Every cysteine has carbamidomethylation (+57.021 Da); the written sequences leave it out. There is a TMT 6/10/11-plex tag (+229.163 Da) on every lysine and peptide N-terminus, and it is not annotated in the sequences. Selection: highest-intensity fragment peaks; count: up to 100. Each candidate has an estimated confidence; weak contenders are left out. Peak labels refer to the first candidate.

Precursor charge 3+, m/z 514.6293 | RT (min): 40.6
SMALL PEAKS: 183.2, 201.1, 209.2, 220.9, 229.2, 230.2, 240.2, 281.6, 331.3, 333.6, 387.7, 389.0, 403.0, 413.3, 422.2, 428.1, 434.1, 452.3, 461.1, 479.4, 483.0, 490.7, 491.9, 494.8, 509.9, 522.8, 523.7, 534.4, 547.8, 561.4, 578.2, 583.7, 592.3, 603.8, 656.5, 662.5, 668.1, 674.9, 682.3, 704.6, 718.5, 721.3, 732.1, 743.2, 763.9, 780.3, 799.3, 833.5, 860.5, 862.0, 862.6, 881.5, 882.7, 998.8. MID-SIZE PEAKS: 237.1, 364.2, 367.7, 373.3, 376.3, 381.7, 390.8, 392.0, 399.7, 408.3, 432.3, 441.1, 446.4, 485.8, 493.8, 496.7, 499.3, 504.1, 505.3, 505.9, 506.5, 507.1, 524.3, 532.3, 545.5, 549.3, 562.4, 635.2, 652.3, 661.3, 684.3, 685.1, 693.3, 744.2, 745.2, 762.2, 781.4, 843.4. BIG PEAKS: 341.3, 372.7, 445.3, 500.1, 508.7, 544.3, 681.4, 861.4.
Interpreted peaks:
  445.3 y4
  544.3 y5
  681.4 y6
  341.3 y6(2+)
  390.8 y7(2+)
  881.5 y8
  441.1 y8(2+)
  562.4 b3
  661.3 b4
  762.2 b5
  861.4 b6
  500.1 b7(2+)
  549.3 b8(2+)
  635.2 b10(2+)
  684.3 b11(2+)
  508.7 prec-H2O(3+)
  446.4 y4 isotope
  545.5 y5 isotope
  662.5 b4 isotope
  682.3 y6 isotope
Candidate: GFQVTVHVGNVR
Assignment confidence: very high, 99%
Molecular formula: C66[13C]4H113N20[15N]O18 | Theoretical neutral mass: 1540.8677 Da | Precursor mass error: -1.1 ppm | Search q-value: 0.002 | Neutral mass: 1540.866 Da | Order not shown by the fragments: G1-Q3, G9-N10

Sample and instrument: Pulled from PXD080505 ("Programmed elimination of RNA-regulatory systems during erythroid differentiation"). Species listed for the study: Homo sapiens and Mus musculus. Experimental condition: material: sorted blood reticulocytes; method: TMT multiplexed, SPS-MS3 with FAIMS; fraction: BPRP fraction 12. The digestion used trypsin. Fragmentation was carried out by CID. Fragment m/z values are accurate only to about 0.5.